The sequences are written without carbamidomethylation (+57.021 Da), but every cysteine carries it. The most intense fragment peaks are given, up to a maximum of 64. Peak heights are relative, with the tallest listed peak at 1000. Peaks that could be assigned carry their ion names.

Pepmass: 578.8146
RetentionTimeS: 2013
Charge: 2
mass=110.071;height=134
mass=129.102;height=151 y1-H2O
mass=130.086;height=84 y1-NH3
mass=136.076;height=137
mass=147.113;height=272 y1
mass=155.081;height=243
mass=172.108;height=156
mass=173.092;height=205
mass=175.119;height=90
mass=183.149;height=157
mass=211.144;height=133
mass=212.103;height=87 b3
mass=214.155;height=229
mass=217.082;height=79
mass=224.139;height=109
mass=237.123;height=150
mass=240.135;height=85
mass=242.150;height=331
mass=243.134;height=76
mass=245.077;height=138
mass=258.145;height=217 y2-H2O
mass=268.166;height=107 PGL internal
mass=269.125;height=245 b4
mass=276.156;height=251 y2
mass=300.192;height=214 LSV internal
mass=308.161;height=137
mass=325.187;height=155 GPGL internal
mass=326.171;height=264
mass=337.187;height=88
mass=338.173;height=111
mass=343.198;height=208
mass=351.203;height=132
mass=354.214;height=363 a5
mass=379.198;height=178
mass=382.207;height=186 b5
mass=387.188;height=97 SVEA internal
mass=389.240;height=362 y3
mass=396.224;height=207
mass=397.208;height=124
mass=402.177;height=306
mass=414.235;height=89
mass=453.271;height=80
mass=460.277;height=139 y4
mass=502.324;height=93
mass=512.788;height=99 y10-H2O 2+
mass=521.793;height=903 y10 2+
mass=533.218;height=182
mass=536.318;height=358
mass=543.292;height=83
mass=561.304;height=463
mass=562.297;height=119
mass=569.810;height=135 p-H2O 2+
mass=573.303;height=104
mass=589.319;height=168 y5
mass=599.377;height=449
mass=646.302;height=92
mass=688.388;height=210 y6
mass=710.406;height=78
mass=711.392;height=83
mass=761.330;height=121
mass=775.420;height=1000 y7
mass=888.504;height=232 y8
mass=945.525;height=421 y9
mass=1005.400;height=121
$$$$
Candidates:
* GGPGLSVEALEK | almost certain, 99%
Chemical formula: C50H85N13O18
Monoisotopic mass: 1155.6136 Da
Neutral mass: 1155.615 Da
Looks chimeric with: TYHMIDEDEPILEK (3+, m/z 578.27): 402.177 [b3], 502.324 [y4], 533.218 [b4], 599.377 [y5], 646.302 [b5], 761.330 [b6], 1005.400 [b8]

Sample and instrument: Origin (species): Arabidopsis thaliana. Sample details: material: whole seedlings; time: 11 days old. The digesting enzyme was trypsin. Fragmentation: HCD; instrument: Orbitrap Fusion Lumos.